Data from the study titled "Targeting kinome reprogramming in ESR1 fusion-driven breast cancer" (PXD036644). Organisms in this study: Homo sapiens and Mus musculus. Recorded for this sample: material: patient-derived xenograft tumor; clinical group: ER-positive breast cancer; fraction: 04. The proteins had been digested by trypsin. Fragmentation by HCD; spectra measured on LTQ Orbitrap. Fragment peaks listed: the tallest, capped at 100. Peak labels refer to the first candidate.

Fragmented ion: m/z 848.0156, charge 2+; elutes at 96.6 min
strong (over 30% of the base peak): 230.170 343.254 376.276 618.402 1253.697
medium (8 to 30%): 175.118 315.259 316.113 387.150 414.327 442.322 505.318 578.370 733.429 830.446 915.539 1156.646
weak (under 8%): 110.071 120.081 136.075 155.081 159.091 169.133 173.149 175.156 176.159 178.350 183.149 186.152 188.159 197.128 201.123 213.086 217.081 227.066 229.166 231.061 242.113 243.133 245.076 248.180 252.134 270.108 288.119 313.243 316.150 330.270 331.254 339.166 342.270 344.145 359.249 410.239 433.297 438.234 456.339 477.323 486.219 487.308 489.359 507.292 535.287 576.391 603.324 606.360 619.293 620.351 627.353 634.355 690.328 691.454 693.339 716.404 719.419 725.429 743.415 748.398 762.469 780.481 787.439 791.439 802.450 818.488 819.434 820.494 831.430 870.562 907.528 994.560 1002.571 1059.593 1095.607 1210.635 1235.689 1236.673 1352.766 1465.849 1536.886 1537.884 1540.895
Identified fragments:
175.118: y1 +R
620.351: y5
719.419: y6 +V
818.488: y7 +V
915.539: y8 +P
1002.571: y9 +S
1059.593: y10 +G
1156.646: y11 +P
1253.697: y12 +P
627.353: y12++
1352.766: y13 +V
343.254: b1 +(+229.16)-L
442.322: b2 +V
780.481: b6
603.324: y5-NH3
1235.689: y12-H2O
1236.673: y12-NH3
762.469: b6-H2O
315.259: a1
414.327: a2
242.113: PGS internal
252.134: PPG internal
339.166: PPGS internal
410.239: PVVN internal
438.234: PGSPV internal
535.287: PPGSPV internal
120.081: immonium F
230.170: whole tag
Peptide call: (+229.16)-LVPPGSPVVNALFR 0.90
Modified residues: a TMT 6/10/11-plex tag on the N-terminus | Cleavages seen: 10 of 13 | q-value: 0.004 | Neutral mass: 1694.017 Da